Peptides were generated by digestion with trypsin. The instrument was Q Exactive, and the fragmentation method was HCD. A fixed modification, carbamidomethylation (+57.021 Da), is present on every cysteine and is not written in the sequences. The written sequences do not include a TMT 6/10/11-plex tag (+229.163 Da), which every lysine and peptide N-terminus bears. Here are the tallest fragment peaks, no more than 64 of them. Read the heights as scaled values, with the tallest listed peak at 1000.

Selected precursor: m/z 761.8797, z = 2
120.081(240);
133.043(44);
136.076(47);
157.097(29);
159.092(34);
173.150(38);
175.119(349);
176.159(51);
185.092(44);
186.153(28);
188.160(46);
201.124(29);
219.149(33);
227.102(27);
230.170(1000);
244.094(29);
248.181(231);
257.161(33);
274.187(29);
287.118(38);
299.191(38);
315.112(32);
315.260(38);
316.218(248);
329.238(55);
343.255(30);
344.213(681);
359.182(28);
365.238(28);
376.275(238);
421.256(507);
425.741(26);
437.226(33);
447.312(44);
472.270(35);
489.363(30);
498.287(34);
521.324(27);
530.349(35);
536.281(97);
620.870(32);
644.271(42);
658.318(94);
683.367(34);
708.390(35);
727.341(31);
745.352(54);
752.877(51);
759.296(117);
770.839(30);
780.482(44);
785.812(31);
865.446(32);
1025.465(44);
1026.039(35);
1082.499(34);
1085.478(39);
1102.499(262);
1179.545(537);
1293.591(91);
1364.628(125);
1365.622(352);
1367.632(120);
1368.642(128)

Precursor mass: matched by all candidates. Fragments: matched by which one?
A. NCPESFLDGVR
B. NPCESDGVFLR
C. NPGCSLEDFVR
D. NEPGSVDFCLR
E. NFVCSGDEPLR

C, NPGCSLEDFVR. Matches (b and y ions) = 4 for A, 4 for B, 13 for C, 3 for D and 3 for E.

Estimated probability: 0.99
Annotated peaks: 120.08 Imm-F, 133.04 Imm-C(cam), 175.12 y1+, 201.12 int(SL), 230.17 cleaved tag, 257.16 y2-NH3+, 274.19 y2+, 315.11 int(PGC), 316.22 a1+, 344.21 b1+, 421.26 y3+, 498.29 b3+, 536.28 y4+, 644.27 int(PGCSLE), 658.32 b4+, 727.34 b5-H2O+, 745.35 b5+, 752.88 precursor-H2O++, 865.45 y7+, 1025.47 y8+, 1082.50 y9+, 1085.48 b8-NH3+, 1102.50 b8+, 1179.55 y10+